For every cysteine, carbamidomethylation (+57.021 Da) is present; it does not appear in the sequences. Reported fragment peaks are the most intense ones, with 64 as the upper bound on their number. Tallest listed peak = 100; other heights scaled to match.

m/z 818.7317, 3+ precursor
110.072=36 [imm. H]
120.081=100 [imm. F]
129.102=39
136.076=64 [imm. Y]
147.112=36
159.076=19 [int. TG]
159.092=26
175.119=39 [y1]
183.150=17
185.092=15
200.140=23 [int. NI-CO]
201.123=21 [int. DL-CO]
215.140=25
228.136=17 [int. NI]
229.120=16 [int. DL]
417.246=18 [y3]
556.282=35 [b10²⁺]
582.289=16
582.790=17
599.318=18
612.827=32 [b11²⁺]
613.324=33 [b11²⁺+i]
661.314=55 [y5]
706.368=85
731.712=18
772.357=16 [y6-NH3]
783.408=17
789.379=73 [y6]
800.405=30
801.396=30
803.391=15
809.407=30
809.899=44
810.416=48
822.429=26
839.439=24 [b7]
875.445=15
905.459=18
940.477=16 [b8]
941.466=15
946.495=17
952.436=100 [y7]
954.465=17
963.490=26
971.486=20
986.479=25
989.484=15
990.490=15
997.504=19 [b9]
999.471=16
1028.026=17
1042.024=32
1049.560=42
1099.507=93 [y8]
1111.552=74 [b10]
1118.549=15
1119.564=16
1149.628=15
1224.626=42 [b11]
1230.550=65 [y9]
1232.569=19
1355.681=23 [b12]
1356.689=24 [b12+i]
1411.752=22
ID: LAFEHLQTGNIMFYQEDLER
Posterior probability: 99%
Competing matches: none in contention
Chemical formula: C110H164N28O34S | Intensity explained: 54% | Backbone bonds with an ion: 11 of 19 | Observed mass: 2453.173 Da | Residues the ladder does not order: L1-Q7, E16-D17, L18-E19

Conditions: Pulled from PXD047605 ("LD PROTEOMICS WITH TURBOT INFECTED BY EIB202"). Taxonomy: Scophthalmus maximus. The sample: material: liver lipid droplets; time: 48 hours post-injection; treatment: PBS injection (control). The peptides result from digestion with trypsin. Fragmentation was carried out by HCD, with Q Exactive HF as the instrument.